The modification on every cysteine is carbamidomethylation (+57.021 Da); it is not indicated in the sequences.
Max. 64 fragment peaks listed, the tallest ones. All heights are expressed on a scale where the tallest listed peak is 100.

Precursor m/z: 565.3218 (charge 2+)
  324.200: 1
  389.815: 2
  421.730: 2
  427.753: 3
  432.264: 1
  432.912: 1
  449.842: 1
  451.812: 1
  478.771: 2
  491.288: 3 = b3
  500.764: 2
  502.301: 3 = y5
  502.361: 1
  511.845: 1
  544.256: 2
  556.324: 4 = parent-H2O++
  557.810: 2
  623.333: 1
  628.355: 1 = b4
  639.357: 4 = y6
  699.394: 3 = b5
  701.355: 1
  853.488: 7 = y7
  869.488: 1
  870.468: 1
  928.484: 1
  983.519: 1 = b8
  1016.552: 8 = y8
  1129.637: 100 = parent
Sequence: IYK(+86.04)HAGNIK (0.90)
Elemental formula: C52H84N14O14
Error: -0.1 ppm
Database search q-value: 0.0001
Protein match: N-alpha-acetyltransferase 15, NatA auxiliary subunit (Naa15, Q80UM3)
Organism: Mus musculus
Measured neutral mass: 1128.629 Da
Stretches of unproven order: G6-I8

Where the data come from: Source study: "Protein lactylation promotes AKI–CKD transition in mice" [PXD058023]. The sample was sourced from Mus musculus. Experimental condition: material: kidney. The sample was digested using trypsin. Acquisition instrument: timsTOF Pro. Note that fragments of known charge are reported as if singly charged.